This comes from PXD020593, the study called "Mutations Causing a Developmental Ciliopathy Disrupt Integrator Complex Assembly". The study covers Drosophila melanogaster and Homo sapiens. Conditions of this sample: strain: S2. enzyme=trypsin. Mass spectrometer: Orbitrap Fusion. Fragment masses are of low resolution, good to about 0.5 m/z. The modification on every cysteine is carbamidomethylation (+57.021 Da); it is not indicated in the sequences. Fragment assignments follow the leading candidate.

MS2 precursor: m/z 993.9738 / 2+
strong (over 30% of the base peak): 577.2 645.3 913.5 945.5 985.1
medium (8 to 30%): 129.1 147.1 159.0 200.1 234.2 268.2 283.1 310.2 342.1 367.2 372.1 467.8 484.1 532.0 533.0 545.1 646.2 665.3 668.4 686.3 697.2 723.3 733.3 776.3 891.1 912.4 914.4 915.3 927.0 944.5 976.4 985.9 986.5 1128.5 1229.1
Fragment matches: {"147.1": "y1+ +K", "310.2": "y2+ +Y", "367.2": "y3+ +G", "577.2": "y5+ +PI", "733.3": "y7+ +GV", "945.5": "y9+ +PD", "776.3": "y14++", "723.3": "b6+", "129.1": "y1-H2O+", "985.1": "parent-H2O++"}
Proposed peptide: QFCTGEYRPDGVPIGYK - 99%
Modified residues: only the fixed ones | Theoretical neutral mass: 1985.9305 Da | Share of listed intensity explained: 37% | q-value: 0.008 | Species: Drosophila melanogaster | Precursor neutral mass: 1985.933 Da